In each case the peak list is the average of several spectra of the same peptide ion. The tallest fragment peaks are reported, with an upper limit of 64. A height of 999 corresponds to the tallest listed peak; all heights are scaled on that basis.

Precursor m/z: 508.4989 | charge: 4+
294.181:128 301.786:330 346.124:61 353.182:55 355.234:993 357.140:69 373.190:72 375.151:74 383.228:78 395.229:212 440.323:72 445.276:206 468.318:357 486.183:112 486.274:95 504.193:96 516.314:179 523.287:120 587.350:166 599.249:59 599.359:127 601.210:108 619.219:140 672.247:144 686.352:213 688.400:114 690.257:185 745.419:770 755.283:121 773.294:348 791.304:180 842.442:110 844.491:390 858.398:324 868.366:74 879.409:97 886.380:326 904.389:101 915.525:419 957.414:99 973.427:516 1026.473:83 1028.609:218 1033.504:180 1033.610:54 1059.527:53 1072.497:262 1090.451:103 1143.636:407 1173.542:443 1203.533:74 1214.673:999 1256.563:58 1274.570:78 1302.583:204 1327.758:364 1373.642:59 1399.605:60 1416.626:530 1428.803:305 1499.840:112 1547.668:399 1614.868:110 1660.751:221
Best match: LIQLM(ox)NETVDGDYQTFK 0.99
Mods: oxidation on M5
Elemental formula: C89H139N21O31S
Calculated monoisotopic mass: 2029.9667 Da
Bond coverage: 11 of 16
Source protein: Pyruvate dehydrogenase E1 component (aceE, P0AFG8)
Ions assigned: 294.181 is y2, 355.234 is b3, 395.229 is y3, 440.323 is a4, 468.318 is b4, 523.287 is y4, 686.352 is y5, 858.398 is y7, 973.427 is y8, 1072.497 is y9, 1302.583 is y11, 1399.605 is y12-NH3, 1416.626 is y12

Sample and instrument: Organism(s): Escherichia coli. Spectra were acquired by HCD fragmentation.